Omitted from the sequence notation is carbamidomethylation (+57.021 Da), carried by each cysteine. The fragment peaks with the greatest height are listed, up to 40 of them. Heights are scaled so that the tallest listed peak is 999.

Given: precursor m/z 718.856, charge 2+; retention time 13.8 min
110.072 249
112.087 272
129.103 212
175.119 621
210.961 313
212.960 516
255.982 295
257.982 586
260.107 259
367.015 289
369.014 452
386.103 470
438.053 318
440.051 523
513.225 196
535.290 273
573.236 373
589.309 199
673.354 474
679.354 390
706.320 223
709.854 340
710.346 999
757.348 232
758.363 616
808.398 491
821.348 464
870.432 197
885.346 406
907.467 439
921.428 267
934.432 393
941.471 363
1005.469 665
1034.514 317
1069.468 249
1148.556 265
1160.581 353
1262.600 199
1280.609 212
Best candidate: VCNRVEYLNNR, 99%
Chemical formula: C59H97N21O19S
Calculated monoisotopic mass: 1435.6990 Da
Matched intensity: 42%
Backbone bonds with an ion: 8 of 10
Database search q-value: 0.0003
Protein: Plasminogen (Plg, P20918)
Protein positions: 730-740
Measured neutral mass: 1435.697 Da
Fragment assignments: [(175.119, "y1"), (679.354, "y5"), (808.398, "y6"), (907.467, "y7"), (589.309, "y9++"), (260.107, "b2"), (758.363, "b6"), (921.428, "b7"), (1034.514, "b8"), (1148.556, "b9"), (1262.600, "b10"), (1160.581, "y9-NH3"), (513.225, "b4-NH3"), (709.854, "precursor-H2O++"), (710.346, "precursor-NH3++"), (112.087, "imm. R-NH3")]

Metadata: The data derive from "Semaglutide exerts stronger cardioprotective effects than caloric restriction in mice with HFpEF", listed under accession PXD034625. Organism: Mus musculus. Sample conditions: material: blood plasma. The enzyme used for digestion was trypsin. Dissociation method: HCD.